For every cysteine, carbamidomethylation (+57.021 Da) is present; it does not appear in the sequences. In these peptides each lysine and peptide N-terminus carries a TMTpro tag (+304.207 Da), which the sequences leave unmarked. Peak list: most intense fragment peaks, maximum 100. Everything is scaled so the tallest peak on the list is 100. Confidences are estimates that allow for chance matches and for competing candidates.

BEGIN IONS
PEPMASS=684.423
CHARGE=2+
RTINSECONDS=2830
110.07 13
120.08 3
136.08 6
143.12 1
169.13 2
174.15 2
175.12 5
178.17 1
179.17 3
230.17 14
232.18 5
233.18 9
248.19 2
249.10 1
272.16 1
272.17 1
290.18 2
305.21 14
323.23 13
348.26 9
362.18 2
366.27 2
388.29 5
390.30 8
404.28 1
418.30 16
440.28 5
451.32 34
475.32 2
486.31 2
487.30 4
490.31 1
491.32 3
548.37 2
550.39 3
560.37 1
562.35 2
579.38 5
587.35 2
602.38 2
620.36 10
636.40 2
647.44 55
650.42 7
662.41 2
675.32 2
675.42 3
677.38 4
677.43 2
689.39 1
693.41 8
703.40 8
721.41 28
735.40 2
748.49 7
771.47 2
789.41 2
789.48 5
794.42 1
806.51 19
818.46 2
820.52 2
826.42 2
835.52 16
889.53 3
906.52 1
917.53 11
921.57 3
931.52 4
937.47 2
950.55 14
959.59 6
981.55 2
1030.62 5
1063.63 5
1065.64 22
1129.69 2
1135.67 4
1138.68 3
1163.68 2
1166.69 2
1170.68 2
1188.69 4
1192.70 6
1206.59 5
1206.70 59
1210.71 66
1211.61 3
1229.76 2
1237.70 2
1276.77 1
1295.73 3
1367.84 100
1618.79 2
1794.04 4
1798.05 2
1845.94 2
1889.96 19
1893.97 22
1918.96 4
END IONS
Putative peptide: IDSTPVK
Reliability: confident
Runners-up: none in contention
Elemental formula: C49[13C]14H108N10[15N]4O18; Calculated monoisotopic mass: 1366.8317 Da; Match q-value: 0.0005; Order not fixed by the main ion series: none
Matched peaks: 1367.84: prec, 647.44: y3, 451.32: y1, 721.41: b4, 835.52: y5, 418.30: b1, 305.21: tag ion, 950.55: y6, 917.53: b6, 620.36: b3, 390.30: a1, 693.41: a4, 703.40: b4-18, 748.49: y4, 889.53: a6, 550.39: y2, 675.42: prec-18(2+), 818.46: b5

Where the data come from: Organism(s): Rattus norvegicus. Conditions of this sample: material: hippocampus; time: aged (70 weeks old at start); tmt mix: ethanol gavage and water gavage rats; fraction: 6. Proteolysis: trypsin. The data come from Q Exactive HF.